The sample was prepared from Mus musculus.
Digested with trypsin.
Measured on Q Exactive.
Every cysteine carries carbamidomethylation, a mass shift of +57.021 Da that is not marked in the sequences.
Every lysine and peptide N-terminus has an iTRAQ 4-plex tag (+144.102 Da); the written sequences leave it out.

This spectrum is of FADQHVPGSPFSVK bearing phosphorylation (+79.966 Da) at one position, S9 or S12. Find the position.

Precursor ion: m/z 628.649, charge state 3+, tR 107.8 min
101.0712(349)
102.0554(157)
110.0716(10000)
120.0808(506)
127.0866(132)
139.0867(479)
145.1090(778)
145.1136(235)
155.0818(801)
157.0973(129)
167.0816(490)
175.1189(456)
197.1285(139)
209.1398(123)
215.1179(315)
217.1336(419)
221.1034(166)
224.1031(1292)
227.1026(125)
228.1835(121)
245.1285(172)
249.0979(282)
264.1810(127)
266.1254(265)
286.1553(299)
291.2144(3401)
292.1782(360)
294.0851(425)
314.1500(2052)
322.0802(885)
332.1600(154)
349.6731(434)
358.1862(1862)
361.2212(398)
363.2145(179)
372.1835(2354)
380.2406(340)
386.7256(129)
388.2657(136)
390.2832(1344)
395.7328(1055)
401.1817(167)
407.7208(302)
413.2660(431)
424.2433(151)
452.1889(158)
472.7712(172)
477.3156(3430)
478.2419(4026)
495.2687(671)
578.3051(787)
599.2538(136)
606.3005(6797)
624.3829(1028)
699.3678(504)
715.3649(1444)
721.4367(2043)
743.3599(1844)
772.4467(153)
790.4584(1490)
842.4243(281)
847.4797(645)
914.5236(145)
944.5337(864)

S9 accounts for y3 at 477.3156, y4 at 624.3829 and y5 at 721.4367, which S12 cannot do. The site is S9: FADQHVPGS[Phospho]PFSVK.

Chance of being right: 99%
What each peak is: {"immonium Q": 101.0712, "immonium H": 110.0716, "immonium F": 120.0808, "int. PG-CO": 127.0866, "cleaved tag": 145.1090, "int. PG": 155.0818, "int. VP": 197.1285, "int. PF-CO": 217.1336, "int. PF": 245.1285, "a1": 264.1810, "int. QH": 266.1254, "y1": 291.2144, "b1": 292.1782, "int. PFS-H2O": 314.1500, "int. PGS[Phospho]": 322.0802, "int. PFS": 332.1600, "y5++": 361.2212, "b2": 363.2145, "b5++": 372.1835, "y2": 390.2832, "y6-H3PO4++": 395.7328, "y7-H3PO4++": 424.2433, "int. ADQH": 452.1889, "y8-H3PO4++": 472.7712, "y3": 477.3156, "b3": 478.2419, "a4": 578.3051, "b4": 606.3005, "y4": 624.3829, "a5": 715.3649, "y5": 721.4367, "b5": 743.3599, "y6-H3PO4": 790.4584, "b6": 842.4243, "y7-H3PO4": 847.4797, "y8-H3PO4": 944.5337}